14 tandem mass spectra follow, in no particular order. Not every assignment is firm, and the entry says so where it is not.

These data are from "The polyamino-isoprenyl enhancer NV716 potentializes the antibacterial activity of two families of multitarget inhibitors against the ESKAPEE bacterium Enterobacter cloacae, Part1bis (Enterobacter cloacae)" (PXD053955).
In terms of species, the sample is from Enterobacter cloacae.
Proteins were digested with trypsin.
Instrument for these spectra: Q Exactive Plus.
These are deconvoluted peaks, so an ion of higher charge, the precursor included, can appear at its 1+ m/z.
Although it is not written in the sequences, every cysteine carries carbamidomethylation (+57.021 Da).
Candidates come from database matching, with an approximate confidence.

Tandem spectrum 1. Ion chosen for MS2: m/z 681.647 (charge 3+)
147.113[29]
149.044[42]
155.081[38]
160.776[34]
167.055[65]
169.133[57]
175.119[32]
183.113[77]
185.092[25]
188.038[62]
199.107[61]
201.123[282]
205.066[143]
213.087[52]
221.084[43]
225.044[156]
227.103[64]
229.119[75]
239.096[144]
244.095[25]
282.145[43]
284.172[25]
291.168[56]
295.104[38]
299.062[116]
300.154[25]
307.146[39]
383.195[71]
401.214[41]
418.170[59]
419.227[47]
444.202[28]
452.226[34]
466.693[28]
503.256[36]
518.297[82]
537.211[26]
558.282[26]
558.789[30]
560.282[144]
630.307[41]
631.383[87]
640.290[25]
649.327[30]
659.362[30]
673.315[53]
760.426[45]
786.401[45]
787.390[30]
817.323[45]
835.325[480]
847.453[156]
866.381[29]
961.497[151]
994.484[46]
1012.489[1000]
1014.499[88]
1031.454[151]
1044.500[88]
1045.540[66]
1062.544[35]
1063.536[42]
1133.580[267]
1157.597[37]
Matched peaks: 147.113 y1 +K | 284.172 y2 +H | 673.315 y5 +CTQ | 786.401 y6 +I | 1012.489 y8 +PE | 835.325 b8 | 418.170 b8^2+ | 466.693 b9^2+ +P | 1031.454 b10 +V | 994.484 y8-H2O | 183.113 b2-NH3 | 817.323 b8-H2O
Plausible peptides:
  KADTSGCDPVPEICTQHK [uncertain, 45%]
  KADTSGCDPVPELCTQHK [uncertain, 45%]
Leucine and isoleucine cannot be told apart here.

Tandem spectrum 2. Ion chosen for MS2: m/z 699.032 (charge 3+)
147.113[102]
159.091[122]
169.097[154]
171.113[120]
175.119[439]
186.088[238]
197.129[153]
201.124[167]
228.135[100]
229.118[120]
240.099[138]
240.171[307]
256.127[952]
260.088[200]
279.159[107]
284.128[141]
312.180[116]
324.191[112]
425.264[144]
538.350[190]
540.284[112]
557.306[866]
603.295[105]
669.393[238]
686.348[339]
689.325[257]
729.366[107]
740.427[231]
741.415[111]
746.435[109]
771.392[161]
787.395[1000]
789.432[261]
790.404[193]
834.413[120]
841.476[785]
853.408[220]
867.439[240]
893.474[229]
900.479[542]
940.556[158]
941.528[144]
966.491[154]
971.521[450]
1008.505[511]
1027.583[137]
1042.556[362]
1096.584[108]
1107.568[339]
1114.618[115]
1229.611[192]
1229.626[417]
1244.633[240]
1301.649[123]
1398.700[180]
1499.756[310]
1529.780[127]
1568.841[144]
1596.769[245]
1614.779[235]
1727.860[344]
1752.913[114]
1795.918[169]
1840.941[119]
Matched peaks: 175.119 y1 +R | 557.306 y5 | 279.159 y5^2+ | 686.348 y6 +E | 787.395 y7 +T | 900.479 y8 +L | 971.521 y9 +A | 1042.556 y10 +A | 186.088 b2 +GQ | 729.366 b7 | 540.284 y5-NH3 | 240.099 b3-NH3
Plausible peptides:
  GQAMVEIGPGLAALTEPVGER [probable, 90%]
Elemental formula: C90H151N25O30S

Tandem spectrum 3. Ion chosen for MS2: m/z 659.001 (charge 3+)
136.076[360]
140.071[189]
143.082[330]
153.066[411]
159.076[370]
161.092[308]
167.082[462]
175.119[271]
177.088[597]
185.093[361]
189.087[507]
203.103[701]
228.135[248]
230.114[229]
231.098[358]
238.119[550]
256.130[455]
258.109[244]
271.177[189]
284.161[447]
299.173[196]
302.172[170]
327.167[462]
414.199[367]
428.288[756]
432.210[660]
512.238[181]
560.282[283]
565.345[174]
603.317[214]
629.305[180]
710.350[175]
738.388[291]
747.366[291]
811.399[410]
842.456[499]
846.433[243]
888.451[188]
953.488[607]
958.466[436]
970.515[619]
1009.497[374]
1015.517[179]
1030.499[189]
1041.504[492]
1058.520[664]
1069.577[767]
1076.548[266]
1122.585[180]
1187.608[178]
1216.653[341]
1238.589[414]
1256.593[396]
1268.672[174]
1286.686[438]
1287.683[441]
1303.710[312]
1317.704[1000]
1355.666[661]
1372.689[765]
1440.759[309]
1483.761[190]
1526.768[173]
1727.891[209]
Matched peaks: 428.288 y4 | 565.345 y5 +H | 842.456 y7 +NY | 970.515 y8 +Q | 1069.577 y9 +V | 1216.653 y10 +F | 1287.683 y11 +A | 231.098 b2 +TE | 953.488 y8-NH3 | 1727.891 y15-NH3 | 203.103 a2 | 136.076 immonium Y
Plausible peptides:
  TEQESLAFVQNYHPALK [secure, 99%]
Elemental formula: C89H135N23O28

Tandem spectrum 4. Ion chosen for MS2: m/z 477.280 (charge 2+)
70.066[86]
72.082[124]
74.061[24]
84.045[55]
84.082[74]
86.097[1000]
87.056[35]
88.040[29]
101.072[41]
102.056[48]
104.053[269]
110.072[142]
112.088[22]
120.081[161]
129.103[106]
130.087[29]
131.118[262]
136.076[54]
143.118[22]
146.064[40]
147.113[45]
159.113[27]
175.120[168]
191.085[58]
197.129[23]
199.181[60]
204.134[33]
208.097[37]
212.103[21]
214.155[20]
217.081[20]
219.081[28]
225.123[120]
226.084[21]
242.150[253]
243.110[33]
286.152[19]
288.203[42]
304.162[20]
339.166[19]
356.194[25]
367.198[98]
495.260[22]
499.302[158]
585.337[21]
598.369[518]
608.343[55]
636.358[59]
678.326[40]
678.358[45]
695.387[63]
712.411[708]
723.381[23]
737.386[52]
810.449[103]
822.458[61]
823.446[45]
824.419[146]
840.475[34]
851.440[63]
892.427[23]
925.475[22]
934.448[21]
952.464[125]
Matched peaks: 175.120 y1 +R | 288.203 y2 +I | 598.369 y5 +PNV | 712.411 y6 +N | 840.475 y7 +Q | 242.150 b2 +LQ | 356.194 b3 +N | 695.387 y6-NH3 | 823.446 y7-NH3 | 225.123 b2-NH3 | 339.166 b3-NH3 | 214.155 a2 | 212.103 NP internal | 243.110 QN internal | 70.066 immonium P | 72.082 immonium V | 84.045 immonium Q-NH3 | 86.097 immonium L/I | 87.056 immonium N | 101.072 immonium Q | 112.088 immonium R-NH3
Plausible peptides:
  LQNPNVIR [secure, 99%]
Elemental formula: C41H72N14O12

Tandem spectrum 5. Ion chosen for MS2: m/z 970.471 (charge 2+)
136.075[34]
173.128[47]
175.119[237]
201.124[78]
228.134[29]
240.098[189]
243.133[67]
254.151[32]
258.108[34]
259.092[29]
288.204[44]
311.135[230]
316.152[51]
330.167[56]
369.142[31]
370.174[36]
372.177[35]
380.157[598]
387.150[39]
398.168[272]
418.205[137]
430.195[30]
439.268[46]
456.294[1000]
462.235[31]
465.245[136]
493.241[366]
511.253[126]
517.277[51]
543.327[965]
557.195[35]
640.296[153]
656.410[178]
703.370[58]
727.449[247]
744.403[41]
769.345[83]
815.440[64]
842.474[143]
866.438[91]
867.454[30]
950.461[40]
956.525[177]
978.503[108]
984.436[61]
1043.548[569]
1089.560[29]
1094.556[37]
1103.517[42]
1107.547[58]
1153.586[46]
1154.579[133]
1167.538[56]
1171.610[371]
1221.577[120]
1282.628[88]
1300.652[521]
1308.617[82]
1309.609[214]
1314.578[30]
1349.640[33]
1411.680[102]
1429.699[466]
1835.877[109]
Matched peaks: 175.119 y1 +R | 288.204 y2 +I | 456.294 y4 +PA | 543.327 y5 +S | 656.410 y6 +L | 727.449 y7 +A | 842.474 y8 +D | 956.525 y9 +N | 1043.548 y10 +S | 1171.610 y11 +Q | 1300.652 y12 +E | 1429.699 y13 +E | 240.098 b2 +(pyro)-QQ | 311.135 b3 +A | 398.168 b4 +S | 511.253 b5 +L | 640.296 b6 +E | 769.345 b7 +E | 984.436 b9 +QS | 439.268 y4-NH3 | 1154.579 y11-NH3 | 1411.680 y13-H2O | 380.157 b4-H2O | 493.241 b5-H2O | 370.174 a4 | 173.128 SL-CO internal | 201.124 SL internal | 243.133 LE internal | 258.108 EQ internal | 259.092 EE internal | 330.167 SLE internal | 369.142 EEQ-H2O internal | 372.177 LEE internal | 387.150 EEQ internal
Plausible peptides:
  (pyro)-QQASLEEQSNDALSPAIR [secure, 99%]
Elemental formula: C80H130N24O32

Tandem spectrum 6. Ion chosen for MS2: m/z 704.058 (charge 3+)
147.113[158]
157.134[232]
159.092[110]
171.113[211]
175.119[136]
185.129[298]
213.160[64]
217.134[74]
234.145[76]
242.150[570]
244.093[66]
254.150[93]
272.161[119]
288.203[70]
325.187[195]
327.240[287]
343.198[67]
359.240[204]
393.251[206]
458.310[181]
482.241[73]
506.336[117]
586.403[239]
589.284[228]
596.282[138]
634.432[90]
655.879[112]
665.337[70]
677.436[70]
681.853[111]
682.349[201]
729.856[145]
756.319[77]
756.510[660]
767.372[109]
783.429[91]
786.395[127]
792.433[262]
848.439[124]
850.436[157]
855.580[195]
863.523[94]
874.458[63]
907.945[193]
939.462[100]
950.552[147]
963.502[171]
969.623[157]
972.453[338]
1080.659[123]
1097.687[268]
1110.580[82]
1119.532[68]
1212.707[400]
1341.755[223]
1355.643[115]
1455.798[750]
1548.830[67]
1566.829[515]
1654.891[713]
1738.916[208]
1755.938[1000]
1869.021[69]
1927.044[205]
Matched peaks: 175.119 y1 +R | 288.203 y2 +L | 359.240 y3 +A | 458.310 y4 +V | 586.403 y5 +K | 756.510 y7 +GI | 855.580 y8 +V | 969.623 y9 +N | 1097.687 y10 +Q | 1212.707 y11 +D | 1341.755 y12 +E | 1455.798 y13 +N | 792.433 y14^2+ +Q | 1654.891 y15 +A | 1755.938 y16 +T | 1869.021 y17 +L | 185.129 b2 +LA | 242.150 b3 +G | 1080.659 y10-NH3 | 1566.829 y14-NH3 | 783.429 y14-H2O^2+ | 1738.916 y16-NH3 | 157.134 a2 | 171.113 GL internal | 244.093 NE internal | 254.150 GLT-H2O internal | 272.161 GLT internal | 343.198 AGLT internal
Plausible peptides:
  LAGLTAQNEDQNVGIKVALR [secure, 99%]
Elemental formula: C90H156N28O30

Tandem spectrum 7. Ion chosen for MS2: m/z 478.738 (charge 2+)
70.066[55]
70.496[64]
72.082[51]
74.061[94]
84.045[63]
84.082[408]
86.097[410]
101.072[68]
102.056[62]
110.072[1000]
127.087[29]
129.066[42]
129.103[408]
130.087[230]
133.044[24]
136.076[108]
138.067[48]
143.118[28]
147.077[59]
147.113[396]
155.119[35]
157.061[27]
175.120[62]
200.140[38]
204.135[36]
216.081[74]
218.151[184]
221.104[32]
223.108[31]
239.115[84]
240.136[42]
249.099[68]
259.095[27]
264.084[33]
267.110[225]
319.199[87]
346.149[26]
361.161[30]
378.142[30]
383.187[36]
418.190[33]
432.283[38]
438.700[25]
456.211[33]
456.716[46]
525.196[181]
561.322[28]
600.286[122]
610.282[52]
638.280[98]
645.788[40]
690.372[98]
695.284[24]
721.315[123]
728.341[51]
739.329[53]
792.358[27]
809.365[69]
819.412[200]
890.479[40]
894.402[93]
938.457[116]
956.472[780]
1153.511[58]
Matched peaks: 147.113 y1 +K | 218.151 y2 +A | 319.199 y3 +T | 432.283 y4 +L | 561.322 y5 +E | 690.372 y6 +E | 819.412 y7 +E | 267.110 b2 +HE | 525.196 b4 +EE | 638.280 b5 +L | 739.329 b6 +T | 129.103 y1-H2O | 130.087 y1-NH3 | 200.140 y2-H2O | 249.099 b2-H2O | 378.142 b3-H2O | 721.315 b6-H2O | 361.161 b6-H2O^2+ | 792.358 b7-H2O | 239.115 a2 | 610.282 a5 | 956.472 precursor | 259.095 EE internal | 74.061 immonium T | 84.045 immonium E-H2O | 84.082 immonium K-NH3 | 86.097 immonium L/I | 102.056 immonium E | 110.072 immonium H
Plausible peptides:
  HEEELTAK [secure, 99%]
Elemental formula: C40H65N11O16

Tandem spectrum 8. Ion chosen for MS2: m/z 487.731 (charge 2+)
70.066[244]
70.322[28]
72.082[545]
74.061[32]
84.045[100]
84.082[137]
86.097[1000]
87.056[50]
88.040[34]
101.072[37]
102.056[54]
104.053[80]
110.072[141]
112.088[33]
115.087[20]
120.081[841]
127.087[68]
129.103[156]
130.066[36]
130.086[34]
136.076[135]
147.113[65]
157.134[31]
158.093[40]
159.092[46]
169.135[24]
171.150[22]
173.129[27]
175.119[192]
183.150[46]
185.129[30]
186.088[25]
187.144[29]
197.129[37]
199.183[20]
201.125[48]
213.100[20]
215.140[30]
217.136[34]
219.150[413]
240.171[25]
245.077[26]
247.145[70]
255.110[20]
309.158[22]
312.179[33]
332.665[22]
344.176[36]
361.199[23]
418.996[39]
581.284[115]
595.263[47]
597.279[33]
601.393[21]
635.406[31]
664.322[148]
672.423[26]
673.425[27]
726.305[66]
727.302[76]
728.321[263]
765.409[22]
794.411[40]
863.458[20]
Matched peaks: 175.119 y1 +R | 361.199 y2 +W | 581.284 y4 +GY | 728.321 y5 +M(ox) | 247.145 b2 +FV | 158.093 y1-NH3 | 344.176 y2-NH3 | 664.322 y5-CH4SO | 219.150 a2 | 72.082 immonium V | 104.053 immonium M | 112.088 immonium R-NH3 | 120.081 immonium F | 136.076 immonium Y | 159.092 immonium W
Plausible peptides:
  FVM(ox)GYWR [probable, 90%]
Elemental formula: C47H63N11O10S

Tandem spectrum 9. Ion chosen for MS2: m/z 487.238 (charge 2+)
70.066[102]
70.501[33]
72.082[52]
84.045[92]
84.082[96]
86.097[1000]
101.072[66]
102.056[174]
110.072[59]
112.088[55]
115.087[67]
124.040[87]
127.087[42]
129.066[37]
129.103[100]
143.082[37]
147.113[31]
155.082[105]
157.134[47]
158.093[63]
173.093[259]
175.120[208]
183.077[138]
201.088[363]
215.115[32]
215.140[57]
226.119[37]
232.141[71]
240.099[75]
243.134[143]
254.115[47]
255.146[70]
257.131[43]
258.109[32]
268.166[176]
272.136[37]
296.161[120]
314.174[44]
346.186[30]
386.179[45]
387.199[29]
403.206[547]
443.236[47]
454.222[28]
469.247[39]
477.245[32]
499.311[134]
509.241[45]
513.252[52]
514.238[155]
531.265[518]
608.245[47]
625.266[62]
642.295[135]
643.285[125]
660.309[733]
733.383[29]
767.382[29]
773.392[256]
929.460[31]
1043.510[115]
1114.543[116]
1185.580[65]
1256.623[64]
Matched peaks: 175.120 y1 +R | 232.141 y2 +G | 346.186 y3 +N | 403.206 y4 +G | 531.265 y5 +Q | 660.309 y6 +E | 773.392 y7 +I | 387.199 y7^2+ | 201.088 b2 +EA | 314.174 b3 +I | 158.093 y1-NH3 | 215.115 y2-NH3 | 386.179 y4-NH3 | 514.238 y5-NH3 | 642.295 y6-H2O | 643.285 y6-NH3 | 183.077 b2-H2O | 296.161 b3-H2O | 102.056 a1 | 173.093 a2 | 215.140 IE-CO internal | 240.099 EQ-H2O internal | 243.134 IE internal | 258.109 EQ internal | 84.045 immonium E-H2O | 86.097 immonium L/I | 101.072 immonium Q | 112.088 immonium R-NH3
Plausible peptides:
  EAIEQGNGR [secure, 99%]
Elemental formula: C38H64N14O16

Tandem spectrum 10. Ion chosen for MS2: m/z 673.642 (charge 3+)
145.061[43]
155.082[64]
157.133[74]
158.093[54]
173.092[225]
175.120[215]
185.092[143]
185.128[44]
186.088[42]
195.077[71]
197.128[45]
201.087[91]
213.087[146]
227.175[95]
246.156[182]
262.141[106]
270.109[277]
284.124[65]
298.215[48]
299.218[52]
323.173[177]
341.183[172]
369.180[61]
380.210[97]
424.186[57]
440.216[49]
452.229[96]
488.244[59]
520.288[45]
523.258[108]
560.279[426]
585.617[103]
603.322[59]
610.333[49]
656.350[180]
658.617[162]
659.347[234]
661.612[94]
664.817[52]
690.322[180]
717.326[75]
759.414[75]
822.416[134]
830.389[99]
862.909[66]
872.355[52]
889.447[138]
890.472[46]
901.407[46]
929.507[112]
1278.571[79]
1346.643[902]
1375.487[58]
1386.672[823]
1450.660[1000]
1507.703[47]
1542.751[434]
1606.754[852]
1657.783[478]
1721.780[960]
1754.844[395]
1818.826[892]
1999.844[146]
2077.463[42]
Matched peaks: 175.120 y1 +R | 759.414 y6 | 380.210 y6^2+ | 1278.571 y10 | 690.322 y11^2+ +T | 1450.660 y12 +A | 1606.754 y14 +GV | 1721.780 y15 +D | 1818.826 y16 +P | 201.087 b2 +EA | 158.093 y1-NH3 | 1386.672 y12-CH4SO | 717.326 y12-NH3^2+ | 1542.751 y14-CH4SO | 1657.783 y15-CH4SO | 1754.844 y16-CH4SO | 901.407 y16-NH3^2+ | 173.092 a2 | 270.109 PDG internal | 284.124 APD internal | 369.180 PDGV internal | 440.216 PDGVA internal
Plausible peptides:
  EAPDGVATEM(ox)QDEGLERR [probable, 90%]
Elemental formula: C80H131N25O34S
Organism: Enterobacter cloacae

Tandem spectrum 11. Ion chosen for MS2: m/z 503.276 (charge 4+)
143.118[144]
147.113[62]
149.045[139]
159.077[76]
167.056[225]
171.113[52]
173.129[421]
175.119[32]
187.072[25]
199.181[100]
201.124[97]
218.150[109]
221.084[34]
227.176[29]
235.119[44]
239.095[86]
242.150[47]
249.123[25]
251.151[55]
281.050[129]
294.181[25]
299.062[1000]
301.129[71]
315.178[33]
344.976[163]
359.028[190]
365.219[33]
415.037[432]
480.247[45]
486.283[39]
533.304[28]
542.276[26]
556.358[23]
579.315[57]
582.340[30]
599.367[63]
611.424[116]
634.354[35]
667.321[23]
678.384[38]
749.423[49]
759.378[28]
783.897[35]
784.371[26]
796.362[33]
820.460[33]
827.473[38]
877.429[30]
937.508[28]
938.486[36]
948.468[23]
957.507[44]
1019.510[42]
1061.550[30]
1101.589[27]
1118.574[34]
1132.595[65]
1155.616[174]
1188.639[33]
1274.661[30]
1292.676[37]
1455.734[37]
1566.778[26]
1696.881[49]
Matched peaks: 147.113 y1 +K | 218.150 y2 +A | 480.247 y4 +FD | 579.315 y5 +V | 678.384 y6 +V | 749.423 y7 +A | 820.460 y8 +A | 1155.616 y11 +PTH | 1292.676 y12 +H | 1455.734 y13 +Y | 1696.881 y15 +LQ | 201.124 b2 +SL | 1274.661 y12-H2O | 1566.778 y14-NH3 | 783.897 y14-NH3^2+ | 173.129 a2 | 242.150 AAV internal | 542.276 LQYH internal
Plausible peptides:
  SLILQYHPTHAAVVFDAK [secure, 99%]
Elemental formula: C94H144N24O25
Organism: Enterobacter cloacae

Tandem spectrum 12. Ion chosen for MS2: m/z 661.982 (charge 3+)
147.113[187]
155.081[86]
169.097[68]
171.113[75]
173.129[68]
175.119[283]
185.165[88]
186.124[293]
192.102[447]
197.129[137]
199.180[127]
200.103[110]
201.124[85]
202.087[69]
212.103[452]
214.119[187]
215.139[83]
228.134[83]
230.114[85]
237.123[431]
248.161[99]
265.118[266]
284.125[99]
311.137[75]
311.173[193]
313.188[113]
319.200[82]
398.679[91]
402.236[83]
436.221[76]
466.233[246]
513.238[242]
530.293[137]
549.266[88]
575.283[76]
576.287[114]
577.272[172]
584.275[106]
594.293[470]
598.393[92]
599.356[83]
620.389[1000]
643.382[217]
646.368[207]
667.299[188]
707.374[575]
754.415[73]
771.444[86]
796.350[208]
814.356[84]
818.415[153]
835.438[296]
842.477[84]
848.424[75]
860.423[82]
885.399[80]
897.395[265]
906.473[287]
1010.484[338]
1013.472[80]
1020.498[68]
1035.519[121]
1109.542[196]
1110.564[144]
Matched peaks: 147.113 y1 +K | 248.161 y2 +T | 319.200 y3 +A | 466.233 y4 +M(ox) | 594.293 y5 +Q | 707.374 y6 +I | 835.438 y7 +Q | 906.473 y8 +A | 1035.519 y9 +E | 860.423 y16^2+ | 265.118 b2 +YT | 575.283 b5 +PNV | 402.236 y4-CH4SO | 530.293 y5-CH4SO | 576.287 y5-H2O | 577.272 y5-NH3 | 643.382 y6-CH4SO | 818.415 y7-NH3 | 842.477 y8-CH4SO | 237.123 a2 | 311.173 PNV internal | 313.188 AQI internal
Plausible peptides:
  YTPNVSDATEAQIQM(ox)ATK [secure, 99%]
Elemental formula: C83H134N22O32S

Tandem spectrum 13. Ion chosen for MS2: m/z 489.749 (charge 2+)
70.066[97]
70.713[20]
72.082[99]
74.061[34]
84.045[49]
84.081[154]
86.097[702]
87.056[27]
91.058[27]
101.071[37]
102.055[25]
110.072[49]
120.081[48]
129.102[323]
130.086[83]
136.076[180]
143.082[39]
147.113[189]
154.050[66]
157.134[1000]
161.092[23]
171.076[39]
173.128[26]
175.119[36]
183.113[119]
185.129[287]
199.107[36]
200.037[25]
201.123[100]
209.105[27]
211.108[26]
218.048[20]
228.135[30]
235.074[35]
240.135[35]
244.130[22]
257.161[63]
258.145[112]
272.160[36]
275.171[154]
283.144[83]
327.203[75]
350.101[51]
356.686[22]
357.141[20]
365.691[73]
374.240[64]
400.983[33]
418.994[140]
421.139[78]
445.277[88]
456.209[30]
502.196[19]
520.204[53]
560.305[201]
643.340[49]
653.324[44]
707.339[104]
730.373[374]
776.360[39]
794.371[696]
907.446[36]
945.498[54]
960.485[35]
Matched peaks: 147.113 y1 +K | 275.171 y2 +Q | 374.240 y3 +V | 445.277 y4 +A | 560.305 y5 +D | 707.339 y6 +M(ox) | 794.371 y7 +S | 185.129 b2 +AL | 272.160 b3 +S | 129.102 y1-H2O | 130.086 y1-NH3 | 257.161 y2-H2O | 258.145 y2-NH3 | 643.340 y6-CH4SO | 730.373 y7-CH4SO | 776.360 y7-H2O | 157.134 a2 | 173.128 LS-CO internal | 183.113 LS-H2O internal | 201.123 LS internal | 228.135 VQ internal | 235.074 SM(ox) internal | 350.101 SM(ox)D internal | 421.139 SM(ox)DA internal | 72.082 immonium V | 84.045 immonium Q-NH3 | 84.081 immonium K-NH3 | 86.097 immonium L/I | 101.071 immonium Q
Plausible peptides:
  ALSM(ox)DAVQK [secure, 99%]
Elemental formula: C40H71N11O15S

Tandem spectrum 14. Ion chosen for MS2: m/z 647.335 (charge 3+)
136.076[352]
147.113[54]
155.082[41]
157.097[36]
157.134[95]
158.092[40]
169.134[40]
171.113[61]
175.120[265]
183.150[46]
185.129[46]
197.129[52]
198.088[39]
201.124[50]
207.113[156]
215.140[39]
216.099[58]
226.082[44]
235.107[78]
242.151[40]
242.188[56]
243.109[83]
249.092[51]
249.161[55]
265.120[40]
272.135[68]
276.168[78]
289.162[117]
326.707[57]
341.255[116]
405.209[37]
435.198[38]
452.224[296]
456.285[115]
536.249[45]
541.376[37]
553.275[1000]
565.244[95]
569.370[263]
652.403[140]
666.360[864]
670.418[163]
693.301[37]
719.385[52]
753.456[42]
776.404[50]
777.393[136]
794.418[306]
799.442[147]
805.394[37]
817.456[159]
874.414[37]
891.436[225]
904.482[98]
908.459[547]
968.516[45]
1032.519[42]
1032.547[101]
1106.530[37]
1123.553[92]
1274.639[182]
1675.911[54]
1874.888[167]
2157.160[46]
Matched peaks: 175.120 y1 +R | 289.162 y2 +N | 452.224 y3 +Y | 553.275 y4 +T | 666.360 y5 +L | 794.418 y6 +Q | 908.459 y7 +N | 1123.553 y9 +SQ | 242.188 b2 +KL | 341.255 b3 +V | 456.285 b4 +D | 569.370 b5 +I | 670.418 b6 +T | 817.456 b7 +M(ox) | 904.482 b8 +S | 1032.547 b9 +Q | 1274.639 b11 +NQ | 158.092 y1-NH3 | 272.135 y2-NH3 | 435.198 y3-NH3 | 536.249 y4-NH3 | 776.404 y6-H2O | 777.393 y6-NH3 | 891.436 y7-NH3 | 1106.530 y9-NH3 | 652.403 b6-H2O | 326.707 b6-H2O^2+ | 753.456 b7-CH4SO | 799.442 b7-H2O | 541.376 a5 | 197.129 IT-H2O internal | 198.088 SQ-H2O internal | 215.140 IT internal | 216.099 SQ internal | 242.151 QL internal | 243.109 QN internal | 249.092 TM(ox) internal | 265.120 TY internal | 136.076 immonium Y
Plausible peptides:
  KLVDITM(ox)SQNQLTYNR [favoured, 65%]
  KLVDITM(ox)SQNQITYNR [outside chance, 35%]
Leucine and isoleucine cannot be told apart here.